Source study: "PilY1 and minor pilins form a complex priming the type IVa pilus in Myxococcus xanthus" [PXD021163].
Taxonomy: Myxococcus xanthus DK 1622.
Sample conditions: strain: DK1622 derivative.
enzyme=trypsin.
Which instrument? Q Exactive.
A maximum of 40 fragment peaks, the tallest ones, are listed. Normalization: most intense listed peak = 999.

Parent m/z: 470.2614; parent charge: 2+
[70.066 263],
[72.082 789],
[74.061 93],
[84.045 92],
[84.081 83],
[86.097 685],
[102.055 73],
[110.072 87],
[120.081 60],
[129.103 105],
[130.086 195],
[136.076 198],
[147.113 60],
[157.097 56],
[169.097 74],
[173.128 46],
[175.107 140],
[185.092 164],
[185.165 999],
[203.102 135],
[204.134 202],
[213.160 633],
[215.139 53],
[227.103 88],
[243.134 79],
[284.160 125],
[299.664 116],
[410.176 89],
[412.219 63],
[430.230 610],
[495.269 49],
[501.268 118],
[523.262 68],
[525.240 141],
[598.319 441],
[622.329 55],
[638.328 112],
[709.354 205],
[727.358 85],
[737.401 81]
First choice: VLEPAPEGK
Confidence in the match: 0.99
Alternative assignments: nothing close
Molecular formula: C42H70N10O14
Calculated monoisotopic mass: 938.5073 Da
Explained intensity: 78%
Backbone bonds with an ion: 6 of 8
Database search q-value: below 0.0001
Residues the ladder does not order: V1-L2, P6-E7
Assignments: 70.07: immonium P; 72.08: immonium V; 84.05: immonium E-H2O; 84.08: immonium K-NH3; 86.10: immonium L/I; 102.06: immonium E; 129.10: y1-H2O; 130.09: y1-NH3; 147.11: y1; 169.10: int(PA); 185.17: a2; 204.13: y2; 213.16: b2; 215.14: int(LE-CO); 227.10: int(EP); 243.13: int(LE); 299.66: y6^2; 412.22: y4-H2O; 430.23: y4; 501.27: y5; 598.32: y6; 709.35: y7-H2O; 727.36: y7